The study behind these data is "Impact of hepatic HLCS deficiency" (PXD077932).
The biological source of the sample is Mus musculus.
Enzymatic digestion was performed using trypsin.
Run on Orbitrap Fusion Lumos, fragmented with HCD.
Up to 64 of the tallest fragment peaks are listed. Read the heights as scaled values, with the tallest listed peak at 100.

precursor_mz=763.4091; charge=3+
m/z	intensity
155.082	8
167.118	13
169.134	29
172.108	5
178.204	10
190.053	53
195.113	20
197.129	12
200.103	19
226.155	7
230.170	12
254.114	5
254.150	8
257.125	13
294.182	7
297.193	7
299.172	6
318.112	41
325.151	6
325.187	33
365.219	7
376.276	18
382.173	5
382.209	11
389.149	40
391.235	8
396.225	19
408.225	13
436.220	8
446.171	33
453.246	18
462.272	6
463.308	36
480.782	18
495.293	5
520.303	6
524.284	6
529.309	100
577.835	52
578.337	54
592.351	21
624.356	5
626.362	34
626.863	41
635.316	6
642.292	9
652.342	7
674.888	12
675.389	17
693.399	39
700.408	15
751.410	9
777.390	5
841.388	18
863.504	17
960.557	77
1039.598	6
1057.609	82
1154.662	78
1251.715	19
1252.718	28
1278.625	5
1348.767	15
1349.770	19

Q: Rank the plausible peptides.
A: [+42.0106]-M[+15.9949]QAGPVQAVPPPPPVATESK[+229.1629]
Confidence in the match: firm, 99%

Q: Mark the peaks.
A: 155.082 is internal-GP, 167.118 is internal-PP-CO, 169.134 is internal-PV-CO, 172.108 is internal-QA-CO, 190.053 is b1, 195.113 is internal-PP, 197.129 is internal-PV, 200.103 is internal-QA, 230.170 is intact tag, 254.114 is b2-CH4SO, 254.150 is internal-GPV, 257.125 is internal-QAG, 294.182 is internal-VPP, 299.172 is internal-VQA, 318.112 is b2, 325.151 is b3-CH4SO, 325.187 is internal-PVQ, 365.219 is internal-AVPP, 376.276 is y1, 382.173 is b4-CH4SO, 382.209 is internal-GPVQ, 389.149 is b3, 391.235 is internal-VPPP, 396.225 is internal-PVQA, 446.171 is b4, 462.272 is internal-PPPVA, 463.308 is y2, 480.782 is y7²⁺, 495.293 is internal-PVQAV, 520.303 is y8-H2O²⁺, 529.309 is y8²⁺, 577.835 is y9²⁺, 578.337 is y9²⁺ M+1, 592.351 is y3, 626.362 is y10²⁺, 626.863 is y10²⁺ M+1, 642.292 is b6, 674.888 is y11²⁺, 675.389 is y4-H2O, 693.399 is y4, 777.390 is b8-CH4SO, 841.388 is b8, 863.504 is y6, 960.557 is y7, 1039.598 is y8-H2O, 1057.609 is y8, 1154.662 is y9, 1251.715 is y10, 1252.718 is y10 M+1, 1348.767 is y11, 1349.770 is y11 M+1